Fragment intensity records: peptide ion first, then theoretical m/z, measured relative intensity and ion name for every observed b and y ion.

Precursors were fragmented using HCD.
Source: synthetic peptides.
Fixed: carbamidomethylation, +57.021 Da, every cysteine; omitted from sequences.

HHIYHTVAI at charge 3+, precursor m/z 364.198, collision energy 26
132.102	48	y1
138.066	2	b2^2+
203.139	14	y2
275.125	16	b2
344.669	38	b5^2+
388.209	4	b3
395.193	100	b6^2+
444.727	33	b7^2+
480.246	38	b8^2+
551.273	8	b4
688.331	8	b5
789.379	3	b6

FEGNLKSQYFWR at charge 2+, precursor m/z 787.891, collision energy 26
175.119	15	y1
277.118	20	b2
334.140	5	b3
345.184	1	b6^2+
361.198	12	y2
448.183	21	b4
507.761	5	y7^2+
508.267	16	y3
534.261	3	b9^2+
561.267	22	b5
564.303	4	y8^2+
621.325	10	y9^2+
649.836	97	y10^2+
671.330	17	y4
689.362	9	b6
714.357	22	y11^2+
776.394	7	b7
799.389	20	y5
886.421	100	y6
904.452	5	b8
1014.516	60	y7
1067.516	5	b9
1127.600	17	y8
1214.584	5	b10
1241.643	3	y9
1298.664	16	y10
1400.663	3	b11

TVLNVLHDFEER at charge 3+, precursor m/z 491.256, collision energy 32
175.119	31	y1
201.123	50	b2
304.162	22	y2
416.683	36	y6^2+
473.225	15	y7^2+
522.759	26	y8^2+
579.781	39	y9^2+
580.273	56	y4
636.323	69	y10^2+
695.299	50	y5
832.358	100	y6
945.442	60	y7
1044.511	17	y8

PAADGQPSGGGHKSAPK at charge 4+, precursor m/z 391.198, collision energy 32
147.113	26	y1
169.097	45	b2
240.134	54	b3
244.166	100	y2
315.203	12	y3
341.517	27	y11^3+
355.161	68	b4
402.235	29	y4
412.183	34	b5
419.730	40	y9^2+
463.246	86	y10^2+
511.773	62	y11^2+
530.330	20	y5
925.485	28	y10

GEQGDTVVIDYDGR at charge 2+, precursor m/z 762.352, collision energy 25
175.119	1	y1
187.071	13	b2
232.140	14	y2
315.130	13	b3
347.167	7	y3
372.151	8	b4
487.178	12	b5
510.231	17	y4
588.226	14	b6
625.258	58	y5
669.320	35	y12^2+
687.294	24	b7
738.342	74	y6
786.363	16	b8
837.410	100	y7
899.447	10	b9
936.479	35	y8
1014.474	3	b10
1037.526	32	y9
1152.553	14	y10
1177.537	2	b11
1209.575	45	y11
1292.564	1	b12
1337.633	4	y12

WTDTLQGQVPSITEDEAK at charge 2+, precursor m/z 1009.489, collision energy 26
147.113	3	y1
218.150	3	y2
288.134	3	b2
347.193	1	y3
403.161	4	b3
462.219	5	y4
504.209	7	b4
591.262	4	y5
617.293	11	b5
692.310	16	y6
701.346	2	y13^2+
745.352	12	b6
757.888	1	y14^2+
802.373	3	b7
805.394	3	y7
892.426	5	y8
930.432	8	b8
989.479	100	y9
1029.500	27	b9
1088.547	21	y10
1216.606	5	y11
1273.627	32	y12
1326.669	2	b12
1401.686	13	y13
1514.770	3	y14